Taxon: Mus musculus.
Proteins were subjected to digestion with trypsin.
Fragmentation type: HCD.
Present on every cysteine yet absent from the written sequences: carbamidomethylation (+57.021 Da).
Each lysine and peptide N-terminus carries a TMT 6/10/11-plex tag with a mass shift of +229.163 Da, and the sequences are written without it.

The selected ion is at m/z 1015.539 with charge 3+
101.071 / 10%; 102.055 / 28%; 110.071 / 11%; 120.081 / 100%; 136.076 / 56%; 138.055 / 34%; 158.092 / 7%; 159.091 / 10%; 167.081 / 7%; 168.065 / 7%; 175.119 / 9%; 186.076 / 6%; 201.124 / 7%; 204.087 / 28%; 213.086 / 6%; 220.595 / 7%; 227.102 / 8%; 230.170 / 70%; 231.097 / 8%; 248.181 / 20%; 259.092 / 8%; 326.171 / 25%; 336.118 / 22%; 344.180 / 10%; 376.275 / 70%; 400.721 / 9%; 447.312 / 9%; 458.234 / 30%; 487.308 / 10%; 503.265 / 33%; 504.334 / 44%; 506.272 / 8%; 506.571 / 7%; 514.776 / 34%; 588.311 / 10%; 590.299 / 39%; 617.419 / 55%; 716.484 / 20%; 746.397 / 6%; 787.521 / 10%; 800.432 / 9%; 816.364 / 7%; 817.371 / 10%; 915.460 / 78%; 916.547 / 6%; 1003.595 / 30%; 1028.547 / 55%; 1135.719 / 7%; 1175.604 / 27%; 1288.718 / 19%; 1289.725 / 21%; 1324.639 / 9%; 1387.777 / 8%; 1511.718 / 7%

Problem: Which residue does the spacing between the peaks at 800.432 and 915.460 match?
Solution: Delta = 115.028; match: aspartate (D) (residue mass 115.027).

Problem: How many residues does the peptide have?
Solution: Number of residues: 24.

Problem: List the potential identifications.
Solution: ASDSPIDLFYGDFVGDISEAVIQK, probability 99%

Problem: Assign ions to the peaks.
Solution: imm. Q = 101.071; imm. E = 102.055; imm. F = 120.081; imm. Y = 136.076; internal-IS = 201.124; whole tag = 230.170; internal-PID = 326.171; internal-YGD = 336.118; y1 = 376.275; y2-NH3 = 487.308; b3 = 503.265; y2 = 504.334; b4 = 590.299; y3 = 617.419; y4 = 716.484; y5 = 787.521; b6 = 800.432; b7 = 915.460; y7 = 1003.595; b8 = 1028.547; b9 = 1175.604; y10 = 1288.718; y10 M+1 = 1289.725; y11 = 1387.777

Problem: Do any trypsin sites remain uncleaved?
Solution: Zero.

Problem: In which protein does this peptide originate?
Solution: Guanine deaminase (Gda, Q9R111), residues 404 to 427.

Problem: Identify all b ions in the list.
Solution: b3, b4, b6, b7, b8 and b9.